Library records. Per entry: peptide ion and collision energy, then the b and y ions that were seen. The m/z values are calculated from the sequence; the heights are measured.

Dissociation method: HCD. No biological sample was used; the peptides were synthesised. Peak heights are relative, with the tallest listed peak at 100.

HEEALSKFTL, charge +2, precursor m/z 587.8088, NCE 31
267.109 (100) b2
132.102 (94) y1
580.273 (83) b5
233.150 (63) y2
667.305 (62) b6
471.738 (50) b8(2+)
522.261 (49) b9(2+)
467.188 (46) b4
795.400 (40) b7
396.151 (26) b3
1043.516 (24) b9
908.509 (19) y8
595.345 (13) y5
1037.551 (13) y9
942.468 (11) b8
380.218 (5) y3
779.466 (5) y7
398.203 (4) b7(2+)

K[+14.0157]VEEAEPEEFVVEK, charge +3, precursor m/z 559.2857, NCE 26
488.753 (100) y8(2+)
700.351 (63) b6
571.309 (33) b5
976.499 (27) y8
750.403 (19) y6
500.271 (12) b4
621.361 (12) y5
879.446 (9) y7
375.224 (6) y3
474.292 (5) y4
276.155 (4) y2
147.113 (3) y1
371.229 (3) b3
926.447 (3) b8
350.679 (2) b6(2+)
1055.489 (2) b9
242.186 (1) b2
286.158 (1) b5(2+)
399.206 (1) b7(2+)
601.782 (1) b10(2+)

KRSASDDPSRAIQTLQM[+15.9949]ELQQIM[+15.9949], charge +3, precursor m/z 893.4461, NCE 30
166.053 (100) y1
279.137 (74) y2
760.358 (74) b7
877.961 (52) b16(2+)
1016.000 (52) b18(2+)
1136.571 (48) b20(2+)
813.932 (40) b15(2+)
1072.542 (40) b19(2+)
1200.600 (36) b21(2+)
706.866 (28) b13(2+)
645.331 (24) b6
951.479 (18) b17(2+)
407.196 (16) y3
642.836 (16) b12(2+)
757.390 (14) b14(2+)
535.254 (8) y4
1257.142 (8) b22(2+)
586.294 (6) b11(2+)
380.683 (4) b7(2+)
550.776 (4) b10(2+)
857.411 (2) b8
959.990 (2) y16(2+)

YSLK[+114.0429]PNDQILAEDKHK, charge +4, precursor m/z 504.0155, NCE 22
588.320 (100) y14(3+)
704.365 (98) y12(2+)
469.912 (91) y12(3+)
617.330 (63) y15(3+)
606.325 (41) b4
251.103 (36) b2
550.625 (34) y13(3+)
303.666 (33) b4(2+)
598.817 (27) y10(2+)
477.274 (24) y8(2+)
420.732 (21) y7(2+)
541.304 (18) y9(2+)
655.839 (17) y11(2+)
656.336 (16) y5
727.373 (11) y6
466.727 (7) b7(2+)
409.214 (6) b6(2+)
530.757 (6) b8(2+)
840.457 (6) y7
284.172 (5) y2
825.434 (5) y13(2+)
352.192 (4) b5(2+)
364.187 (4) b3
264.150 (3) y4(2+)
399.547 (3) y10(3+)
206.637 (2) y3(2+)
527.294 (2) y4
587.299 (2) b9(2+)
643.841 (2) b10(2+)
817.420 (2) b6
1060.506 (2) b8
412.267 (1) y3

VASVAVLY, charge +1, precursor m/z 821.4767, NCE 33
428.250 (100) b5
258.145 (46) b3
357.213 (44) b4
171.113 (25) b2
295.165 (22) y2
527.319 (19) b6
182.081 (6) y1

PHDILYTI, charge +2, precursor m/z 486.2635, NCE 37
350.146 (100) b3
235.119 (72) b2
463.230 (62) b4
132.102 (60) y1
233.150 (48) y2
576.314 (45) b5
739.377 (7) b6